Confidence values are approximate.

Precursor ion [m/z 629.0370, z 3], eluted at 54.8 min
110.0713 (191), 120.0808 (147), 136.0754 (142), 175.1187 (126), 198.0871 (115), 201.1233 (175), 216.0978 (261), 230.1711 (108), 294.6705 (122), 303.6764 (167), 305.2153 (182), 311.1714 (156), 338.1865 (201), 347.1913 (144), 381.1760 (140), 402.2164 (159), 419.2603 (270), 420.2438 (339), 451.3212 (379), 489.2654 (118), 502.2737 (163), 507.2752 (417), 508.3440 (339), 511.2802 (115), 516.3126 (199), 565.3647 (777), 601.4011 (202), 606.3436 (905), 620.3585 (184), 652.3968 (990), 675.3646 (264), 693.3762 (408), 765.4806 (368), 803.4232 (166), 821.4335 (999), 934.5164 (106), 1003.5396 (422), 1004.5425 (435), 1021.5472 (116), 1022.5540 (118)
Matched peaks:
mz,ion
451.3212,y1
508.3440,y2
565.3647,y3
652.3968,y4
765.4806,y5
420.2438,b1
507.2752,b2
606.3436,b3
693.3762,b4
821.4335,b5
934.5164,b6
1021.5472,b7
489.2654,b2-H2O
675.3646,b4-H2O
803.4232,b5-H2O
1003.5396,b7-H2O
198.0871,internal SQ-H2O
201.1233,internal IS
216.0978,internal SQ
305.2153,intact tag
1004.5425,b7-H2O isotope
1022.5540,b7 isotope
Top candidate: [+304.2071]-N[+0.9840]SVSQISVLSGGK[+304.2071]
Probability correct: 95%
Mods: a TMTpro tag on the N-terminus, deamidation on N1 and a TMTpro tag on K13
Calculated monoisotopic mass: 1884.0813 Da
Bond coverage: 12 of 12
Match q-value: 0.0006
Order taken from the database: none

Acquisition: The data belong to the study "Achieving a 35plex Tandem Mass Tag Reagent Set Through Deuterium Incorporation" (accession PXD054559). Sample origin: Homo sapiens. The sample: material: cells. Digested with trypsin. Fragmented by HCD.